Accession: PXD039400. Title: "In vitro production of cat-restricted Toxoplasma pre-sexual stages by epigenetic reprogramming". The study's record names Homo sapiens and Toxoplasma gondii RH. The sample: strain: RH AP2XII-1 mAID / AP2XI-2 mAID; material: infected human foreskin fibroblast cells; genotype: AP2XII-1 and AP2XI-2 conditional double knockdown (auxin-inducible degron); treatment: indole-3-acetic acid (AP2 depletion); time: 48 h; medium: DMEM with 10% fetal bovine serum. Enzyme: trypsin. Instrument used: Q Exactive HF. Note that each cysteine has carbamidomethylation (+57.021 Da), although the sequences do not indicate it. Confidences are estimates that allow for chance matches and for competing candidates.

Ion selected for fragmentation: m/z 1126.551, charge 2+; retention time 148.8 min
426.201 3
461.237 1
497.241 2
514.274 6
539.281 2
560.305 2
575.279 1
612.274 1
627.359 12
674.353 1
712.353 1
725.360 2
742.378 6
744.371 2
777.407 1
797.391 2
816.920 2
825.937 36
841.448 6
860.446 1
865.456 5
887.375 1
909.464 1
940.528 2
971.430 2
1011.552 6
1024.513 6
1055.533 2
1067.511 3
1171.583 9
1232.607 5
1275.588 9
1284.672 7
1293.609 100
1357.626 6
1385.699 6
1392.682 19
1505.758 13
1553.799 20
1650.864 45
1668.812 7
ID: EAADTNPPATLCAVVDLPQNR (near certain)
Modifications: only the fixed ones | Calculated monoisotopic mass: 2251.0903 Da | Intensity explained: 46% | Backbone bonds with an ion: 11 of 20 | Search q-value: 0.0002 | Source protein: Uncharacterized protein (BN1205_038970, B9PXV0) | Residues: 394-414 | Precursor neutral mass: 2251.087 Da
Annotated peaks:
- y15, 1650.864
- y15++, 825.937
- y14, 1553.799
- y5, 627.359
- y10, 1171.583
- y11, 1284.672
- y4, 514.274
- y12, 1385.699
- y6, 742.378
- y7, 841.448
- y9, 1011.552
- y15-H2O++, 816.920
- y8, 940.528
- y6-NH3, 725.360
- y4-NH3, 497.241
- y14++, 777.407